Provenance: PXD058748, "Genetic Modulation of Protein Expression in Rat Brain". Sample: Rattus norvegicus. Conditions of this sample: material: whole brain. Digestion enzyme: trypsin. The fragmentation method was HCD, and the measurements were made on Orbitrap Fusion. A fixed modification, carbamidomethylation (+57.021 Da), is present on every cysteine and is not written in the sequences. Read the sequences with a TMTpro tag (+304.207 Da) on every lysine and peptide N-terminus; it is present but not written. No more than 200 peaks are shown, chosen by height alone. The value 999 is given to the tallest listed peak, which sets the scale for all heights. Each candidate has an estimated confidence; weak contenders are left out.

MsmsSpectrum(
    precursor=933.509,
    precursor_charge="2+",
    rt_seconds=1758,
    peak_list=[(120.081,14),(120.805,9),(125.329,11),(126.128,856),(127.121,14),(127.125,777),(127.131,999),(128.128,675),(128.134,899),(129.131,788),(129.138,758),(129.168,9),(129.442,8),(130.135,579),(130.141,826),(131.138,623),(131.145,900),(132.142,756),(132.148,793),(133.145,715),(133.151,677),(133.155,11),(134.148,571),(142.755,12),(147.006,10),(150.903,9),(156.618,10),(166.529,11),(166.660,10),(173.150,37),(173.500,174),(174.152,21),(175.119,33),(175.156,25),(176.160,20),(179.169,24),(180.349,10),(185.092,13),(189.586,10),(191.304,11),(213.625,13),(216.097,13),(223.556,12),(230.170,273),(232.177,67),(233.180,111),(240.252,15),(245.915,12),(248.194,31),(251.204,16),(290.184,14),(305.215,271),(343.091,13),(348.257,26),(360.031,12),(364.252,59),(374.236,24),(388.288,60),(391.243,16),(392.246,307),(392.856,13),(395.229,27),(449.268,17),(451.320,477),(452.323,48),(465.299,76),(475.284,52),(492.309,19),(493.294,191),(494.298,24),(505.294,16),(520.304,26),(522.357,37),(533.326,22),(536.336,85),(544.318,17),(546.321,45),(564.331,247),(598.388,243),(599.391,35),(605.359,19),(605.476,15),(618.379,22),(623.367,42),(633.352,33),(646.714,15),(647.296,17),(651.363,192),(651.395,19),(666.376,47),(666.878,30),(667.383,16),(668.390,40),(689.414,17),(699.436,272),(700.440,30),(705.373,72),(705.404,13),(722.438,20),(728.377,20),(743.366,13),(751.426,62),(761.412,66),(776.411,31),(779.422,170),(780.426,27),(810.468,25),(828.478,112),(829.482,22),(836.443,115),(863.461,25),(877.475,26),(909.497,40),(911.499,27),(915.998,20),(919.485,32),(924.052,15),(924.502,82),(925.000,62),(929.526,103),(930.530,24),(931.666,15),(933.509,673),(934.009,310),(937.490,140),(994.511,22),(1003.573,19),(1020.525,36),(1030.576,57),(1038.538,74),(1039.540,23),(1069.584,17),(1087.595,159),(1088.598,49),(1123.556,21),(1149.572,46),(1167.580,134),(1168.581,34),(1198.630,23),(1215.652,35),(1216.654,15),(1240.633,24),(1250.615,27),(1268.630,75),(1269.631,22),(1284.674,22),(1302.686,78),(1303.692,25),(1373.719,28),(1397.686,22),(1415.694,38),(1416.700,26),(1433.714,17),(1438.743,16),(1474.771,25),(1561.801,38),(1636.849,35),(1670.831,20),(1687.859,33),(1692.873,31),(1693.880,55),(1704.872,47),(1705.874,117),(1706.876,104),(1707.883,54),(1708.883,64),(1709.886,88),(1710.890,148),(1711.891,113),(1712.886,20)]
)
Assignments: 451.320 (y1) | 598.388 (y2) | 699.436 (y3) | 828.478 (y4) | 929.526 (y5) | 1030.576 (y6) | 1087.595 (y7) | 1215.652 (y8) | 1302.686 (y9) | 1373.719 (y10) | 1474.771 (y11) | 392.246 (b1) | 493.294 (b2) | 564.331 (b3) | 651.363 (b4) | 779.422 (b5) | 836.443 (b6) | 937.490 (b7) | 1038.538 (b8) | 1167.580 (b9) | 1268.630 (b10) | 1415.694 (b11) | 810.468 (y4-H2O) | 1069.584 (y7-H2O) | 1198.630 (y8-NH3) | 1284.674 (y9-H2O) | 475.284 (b2-H2O) | 546.321 (b3-H2O) | 633.352 (b4-H2O) | 761.412 (b5-H2O) | 919.485 (b7-H2O) | 1020.525 (b8-H2O) | 1149.572 (b9-H2O) | 1250.615 (b10-H2O) | 1397.686 (b11-H2O) | 364.252 (a1) | 465.299 (a2) | 536.336 (a3) | 623.367 (a4) | 751.426 (a5) | 909.497 (a7) | 1240.633 (a10) | 924.502 (p-H2O(2+)) | 933.509 (p(2+)) | 216.097 (internal-SQ) | 120.081 (imm(F)) | 305.215 (intact tag) | 126.128 (reporter ion) | 127.121 (reporter ion) | 127.125 (reporter ion) | 127.131 (reporter ion) | 128.128 (reporter ion) | 128.134 (reporter ion) | 129.131 (reporter ion) | 129.138 (reporter ion) | 130.135 (reporter ion) | 130.141 (reporter ion) | 131.138 (reporter ion) | 131.145 (reporter ion) | 132.142 (reporter ion) | 132.148 (reporter ion) | 133.145 (reporter ion) | 133.151 (reporter ion) | 133.155 (reporter ion) | 134.148 (reporter ion) | 452.323 (y1 iso1) | 494.298 (b2 iso1) | 599.391 (y2 iso1) | 700.440 (y3 iso1) | 780.426 (b5 iso1) | 829.482 (y4 iso1) | 925.000 (p-H2O(2+) iso1) | 930.530 (y5 iso1) | 934.009 (p(2+) iso1) | 1039.540 (b8 iso1) | 1088.598 (y7 iso1) | 1168.581 (b9 iso1) | 1216.654 (y8 iso1) | 1269.631 (b10 iso1) | 1303.692 (y9 iso1) | 1416.700 (b11 iso1)
Likeliest peptide: STASQGTTETFK (99%)
PTMs: only the fixed ones | Formula: C68[13C]14H134N16[15N]4O28 | Explained intensity: 86% | Cleavages seen: 11 of 11 | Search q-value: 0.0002 | From protein: NAC alpha domain containing (Nacad, A0ABK0L8A8) | Protein's organism: Rattus norvegicus | Observed mass: 1865.003 Da